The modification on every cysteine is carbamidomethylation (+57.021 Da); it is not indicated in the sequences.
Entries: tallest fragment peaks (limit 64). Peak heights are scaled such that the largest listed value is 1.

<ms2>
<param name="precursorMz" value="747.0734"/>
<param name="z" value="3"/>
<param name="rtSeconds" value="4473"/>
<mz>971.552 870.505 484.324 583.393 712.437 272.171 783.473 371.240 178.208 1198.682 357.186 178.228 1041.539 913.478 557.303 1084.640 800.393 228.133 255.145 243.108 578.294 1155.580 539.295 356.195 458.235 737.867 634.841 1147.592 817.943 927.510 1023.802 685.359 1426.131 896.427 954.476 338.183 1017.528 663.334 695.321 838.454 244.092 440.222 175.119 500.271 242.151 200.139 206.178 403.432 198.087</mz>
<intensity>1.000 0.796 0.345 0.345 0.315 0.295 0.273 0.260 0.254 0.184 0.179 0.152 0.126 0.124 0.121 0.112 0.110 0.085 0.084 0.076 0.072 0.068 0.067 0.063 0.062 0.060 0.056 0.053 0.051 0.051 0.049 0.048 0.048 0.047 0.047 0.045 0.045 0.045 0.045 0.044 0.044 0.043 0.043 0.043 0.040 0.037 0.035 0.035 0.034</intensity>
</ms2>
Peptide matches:
* GGK(+114.04)TVNELQNLTSAEVIVPR	near certain
Modifications: a diglycine remnant of ubiquitin on K3
Formula: C95H163N29O33
Mass error: +0.7 ppm
Explained intensity: 82%
Peak identities: 175.119 = y1+, 272.171 = y2+, 371.240 = y3+, 484.324 = y4+, 583.393 = y5+, 712.437 = y6+, 783.473 = y7+, 870.505 = y8+, 971.552 = y9+, 1084.640 = y10+, 1198.682 = y11+, 357.186 = b3+, 458.235 = b4+, 557.303 = b5+, 800.393 = b7+, 913.478 = b8+, 1041.539 = b9+, 1155.580 = b10+, 578.294 = b10++, 634.841 = b11++, 685.359 = b12++, 255.145 = y2-NH3+, 440.222 = b4-H2O+, 539.295 = b5-H2O+, 200.139 = NL-CO internal, 228.133 = NL internal, 242.151 = LQ internal, 243.108 = QN internal, 244.092 = NE internal, 356.195 = LQN internal

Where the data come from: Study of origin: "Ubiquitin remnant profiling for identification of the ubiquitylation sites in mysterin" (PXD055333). Sample organism: Homo sapiens. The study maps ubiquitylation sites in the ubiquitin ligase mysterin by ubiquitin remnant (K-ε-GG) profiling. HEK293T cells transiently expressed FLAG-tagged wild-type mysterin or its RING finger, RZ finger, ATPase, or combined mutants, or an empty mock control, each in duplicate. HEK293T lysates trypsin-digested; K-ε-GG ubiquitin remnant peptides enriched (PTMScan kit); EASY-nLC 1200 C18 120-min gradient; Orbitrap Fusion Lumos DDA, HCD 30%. Experimental condition: strain: HEK293T; material: cells; genotype: mysterin RZ finger mutant (H4509A) overexpression; extract: K-ε-GG ubiquitin remnant peptide enrichment. Protease: trypsin. Run on Orbitrap Fusion Lumos, fragmented with HCD.